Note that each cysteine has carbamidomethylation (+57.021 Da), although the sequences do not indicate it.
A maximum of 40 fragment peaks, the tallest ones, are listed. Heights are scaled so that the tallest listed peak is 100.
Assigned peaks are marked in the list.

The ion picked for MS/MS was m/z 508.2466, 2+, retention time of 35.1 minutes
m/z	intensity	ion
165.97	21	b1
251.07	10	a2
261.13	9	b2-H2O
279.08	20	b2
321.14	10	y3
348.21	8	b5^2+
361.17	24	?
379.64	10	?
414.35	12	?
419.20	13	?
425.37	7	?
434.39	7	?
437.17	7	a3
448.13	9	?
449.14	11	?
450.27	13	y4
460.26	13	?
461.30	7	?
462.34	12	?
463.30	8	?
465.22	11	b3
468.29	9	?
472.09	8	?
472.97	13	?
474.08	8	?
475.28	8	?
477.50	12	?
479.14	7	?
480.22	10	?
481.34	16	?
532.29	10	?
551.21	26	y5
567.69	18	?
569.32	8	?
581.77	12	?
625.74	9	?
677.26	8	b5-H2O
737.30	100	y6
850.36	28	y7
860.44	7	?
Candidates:
* (+27.99)-HIWTESSK - 0.85
PTMs: formylation on the N-terminus
Chemical formula: C45H66N12O15
Calculated monoisotopic mass: 1014.4771 Da
Precursor mass error: +1.6 ppm
Matched intensity: 48%
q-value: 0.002
Precursor neutral mass: 1014.479 Da
Order taken from the database: S6-K8

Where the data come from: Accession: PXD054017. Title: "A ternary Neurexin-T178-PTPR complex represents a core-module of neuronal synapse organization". Organisms in this study: Mus musculus and Rattus norvegicus. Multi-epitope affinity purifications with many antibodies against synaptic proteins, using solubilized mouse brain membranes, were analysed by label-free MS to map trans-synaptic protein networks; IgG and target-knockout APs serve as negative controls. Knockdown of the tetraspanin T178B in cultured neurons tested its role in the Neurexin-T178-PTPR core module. The enzyme used for digestion was trypsin. Frag. method: CID. Fragment tolerance: 0.5 m/z.